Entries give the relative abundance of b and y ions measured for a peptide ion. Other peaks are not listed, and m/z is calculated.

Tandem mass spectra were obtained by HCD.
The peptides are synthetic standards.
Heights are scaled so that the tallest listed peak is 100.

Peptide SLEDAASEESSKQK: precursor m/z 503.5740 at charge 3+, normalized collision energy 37
147.113 | 72 <y1>
201.123 | 100 <b2>
275.171 | 17 <y2>
403.266 | 19 <y3>
418.211 | 10 <y7^2>
461.727 | 37 <y8^2>
490.298 | 26 <y4>
497.246 | 35 <y9^2>
532.765 | 19 <y10^2>
577.330 | 49 <y5>
590.278 | 19 <y11^2>
706.373 | 58 <y6>
835.416 | 53 <y7>
922.448 | 96 <y8>
993.485 | 37 <y9>
1064.522 | 15 <y10>

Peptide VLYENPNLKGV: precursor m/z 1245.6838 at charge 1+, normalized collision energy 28
619.309 | 21 <b5>
627.382 | 100 <y6>
741.425 | 30 <y7>
830.404 | 17 <b7>
943.488 | 54 <b8>
1033.531 | 16 <y9>
1071.583 | 19 <b9>
1128.605 | 30 <b10>
1146.615 | 11 <y10>

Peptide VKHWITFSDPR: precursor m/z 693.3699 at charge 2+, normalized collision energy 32
175.119 | 9 <y1>
228.171 | 3 <b2>
272.172 | 100 <y2>
365.230 | 3 <b3>
551.309 | 4 <b4>
579.788 | 5 <y9^2>
664.393 | 5 <b5>
722.347 | 5 <y6>
765.441 | 1 <b6>
835.431 | 8 <y7>
1021.510 | 11 <y8>
1114.568 | 12 <b9>
1158.569 | 3 <y9>

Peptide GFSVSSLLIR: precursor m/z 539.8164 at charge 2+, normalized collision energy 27
175.119 | 6 <y1>
205.097 | 19 <b2>
288.203 | 4 <y2>
292.129 | 21 <b3>
344.721 | 1 <y6^2>
391.198 | 2 <b4>
394.255 | 1 <y7^2>
401.287 | 7 <y3>
437.771 | 3 <y8^2>
478.230 | 4 <b5>
511.306 | 1 <y9^2>
514.371 | 10 <y4>
565.262 | 1 <b6>
601.403 | 42 <y5>
688.435 | 100 <y6>
787.504 | 21 <y7>
791.430 | 1 <b8>
874.536 | 45 <y8>
904.514 | 1 <b9>

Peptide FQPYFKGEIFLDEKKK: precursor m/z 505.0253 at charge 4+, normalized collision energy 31
147.113 | 11 <y1>
202.155 | 1 <y3^2>
266.676 | 5 <y4^2>
275.208 | 8 <y2>
276.134 | 52 <b2>
324.190 | 3 <y5^2>
380.732 | 7 <y6^2>
403.303 | 6 <y3>
445.594 | 1 <y11^3>
454.266 | 10 <y7^2>
494.617 | 2 <y12^3>
510.808 | 3 <y8^2>
532.345 | 7 <y4>
548.971 | 4 <y13^3>
555.785 | 1 <b9^2>
575.329 | 22 <y9^2>
581.322 | 100 <y14^3>
603.840 | 8 <y10^2>
647.372 | 23 <y5>
667.888 | 8 <y11^2>
741.422 | 19 <y12^2>
760.456 | 15 <y6>
822.953 | 13 <y13^2>
907.525 | 8 <y7>
997.478 | 1 <b8>
1020.609 | 1 <y8>
1206.673 | 3 <y10>

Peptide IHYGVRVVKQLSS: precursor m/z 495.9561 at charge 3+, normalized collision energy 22
106.050 | 3 <y1>
193.082 | 5 <y2>
251.150 | 35 <b2>
306.166 | 1 <y3>
363.706 | 1 <b6^2>
413.240 | 1 <b7^2>
414.214 | 5 <b3>
434.225 | 1 <y4>
462.774 | 1 <b8^2>
508.317 | 1 <y9^2>
526.822 | 1 <b9^2>
536.827 | 14 <y10^2>
562.320 | 1 <y5>
590.851 | 4 <b10^2>
618.359 | 100 <y11^2>
647.393 | 6 <b11^2>
686.888 | 12 <y12^2>
760.456 | 1 <y7>